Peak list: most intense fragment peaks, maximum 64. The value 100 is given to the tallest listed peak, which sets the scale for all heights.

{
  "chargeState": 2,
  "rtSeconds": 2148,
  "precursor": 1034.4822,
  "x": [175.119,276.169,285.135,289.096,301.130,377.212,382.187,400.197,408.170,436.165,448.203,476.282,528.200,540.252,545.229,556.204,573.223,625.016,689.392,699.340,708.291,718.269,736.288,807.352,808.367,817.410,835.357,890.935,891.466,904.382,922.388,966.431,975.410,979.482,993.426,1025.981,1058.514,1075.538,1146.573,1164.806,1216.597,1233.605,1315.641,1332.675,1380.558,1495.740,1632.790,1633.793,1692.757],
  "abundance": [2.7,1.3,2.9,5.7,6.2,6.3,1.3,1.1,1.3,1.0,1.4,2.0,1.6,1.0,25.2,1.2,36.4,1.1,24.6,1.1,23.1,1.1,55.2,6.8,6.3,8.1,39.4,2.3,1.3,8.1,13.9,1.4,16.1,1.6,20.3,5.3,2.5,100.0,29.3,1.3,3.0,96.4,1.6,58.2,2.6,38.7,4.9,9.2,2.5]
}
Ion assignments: 175.119 (y1), 276.169 (y2), 285.135 (FH internal), 289.096 (b3), 301.130 (HY internal), 377.212 (y3), 400.197 (HYV internal), 408.170 (a4), 436.165 (b4), 476.282 (y4), 545.229 (a5), 573.223 (b5), 689.392 (y7), 708.291 (a6), 736.288 (b6), 835.357 (b7), 904.382 (b8-H2O), 922.388 (b8), 975.410 (b9-H2O), 993.426 (b9), 1058.514 (y11-NH3), 1075.538 (y11), 1146.573 (y12), 1233.605 (y13), 1315.641 (y14-NH3), 1332.675 (y14), 1495.740 (y15), 1632.790 (y16), 1633.793 (y16 isotope)
Top candidate: AGC(cam)FHYVSAPSSDAAAVTTR (prob. 99%)
PTMs: carbamidomethylation on C3
Calculated monoisotopic mass: 2066.9480 Da
Mass error: +0.9 ppm
Cleavages seen: 12 of 19
Protein match: Aspartate aminotransferase (SMACR_01203, A0A8S8ZXZ0)
Position in protein: 332-351
Taxon: Sordaria macrospora
Measured neutral mass: 2066.950 Da
Order taken from the database: A1-C3, P10-D13

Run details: Sample from Sordaria macrospora. Experimental condition: strain: R19027 (wild type); genotype: wild type; genome: PRJNA391581; material: mycelium; time: 7 days; medium: BMM liquid medium; method: trypsin digestion, pH 8. Proteins were digested with trypsin.